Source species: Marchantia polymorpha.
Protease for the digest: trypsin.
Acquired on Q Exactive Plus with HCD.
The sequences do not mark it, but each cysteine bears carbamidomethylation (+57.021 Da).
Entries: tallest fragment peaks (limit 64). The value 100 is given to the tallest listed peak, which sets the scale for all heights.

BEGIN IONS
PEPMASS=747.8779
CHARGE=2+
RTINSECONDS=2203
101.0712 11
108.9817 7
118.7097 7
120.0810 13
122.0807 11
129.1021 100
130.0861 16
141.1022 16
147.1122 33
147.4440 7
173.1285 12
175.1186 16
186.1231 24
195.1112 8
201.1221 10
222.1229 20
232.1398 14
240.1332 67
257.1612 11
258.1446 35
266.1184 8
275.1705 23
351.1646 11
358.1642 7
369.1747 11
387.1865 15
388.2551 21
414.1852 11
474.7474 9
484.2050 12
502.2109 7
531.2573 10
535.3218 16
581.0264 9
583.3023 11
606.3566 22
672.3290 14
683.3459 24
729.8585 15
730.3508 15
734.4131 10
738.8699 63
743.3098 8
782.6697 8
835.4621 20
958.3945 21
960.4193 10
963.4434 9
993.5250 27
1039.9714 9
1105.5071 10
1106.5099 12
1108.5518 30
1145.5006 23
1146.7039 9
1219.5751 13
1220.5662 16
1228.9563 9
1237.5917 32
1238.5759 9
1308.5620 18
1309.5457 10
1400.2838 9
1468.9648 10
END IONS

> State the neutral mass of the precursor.
Mass (neutral) 1493.741 Da, computed as (m/z − 1.00728) × 2.

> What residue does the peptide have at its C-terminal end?
Lysine, i.e. K.

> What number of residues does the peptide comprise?
13 amino acid residues.

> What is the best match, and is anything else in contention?
EKEDGTTQAFLQK [99%]

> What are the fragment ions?
101.0712 = imm. Q, 120.0810 = imm. F, 129.1021 = y1-18, 130.0861 = y1-17, 147.1122 = y1, 240.1332 = b2-18, 257.1612 = y2-18, 258.1446 = b2, 275.1705 = y2, 369.1747 = b3-18, 387.1865 = b3, 388.2551 = y3, 484.2050 = b4-18, 502.2109 = b4, 535.3218 = y4, 606.3566 = y5, 683.3459 = y12(2+), 734.4131 = y6, 738.8699 = prec-18(2+), 743.3098 = b7-18, 835.4621 = y7, 960.4193 = b9, 993.5250 = y9, 1108.5518 = y10, 1219.5751 = y11-18, 1220.5662 = b11, 1237.5917 = y11

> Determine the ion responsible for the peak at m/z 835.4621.
m/z 835.4621 is assigned as y7, that is, the last 7 residues (TQAFLQK), charge 1+.

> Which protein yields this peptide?
UBR-type domain-containing protein (Mp_5g09100, A0AAF6BGH2), residues 376 to 388; number of other genes with the same peptide: 1.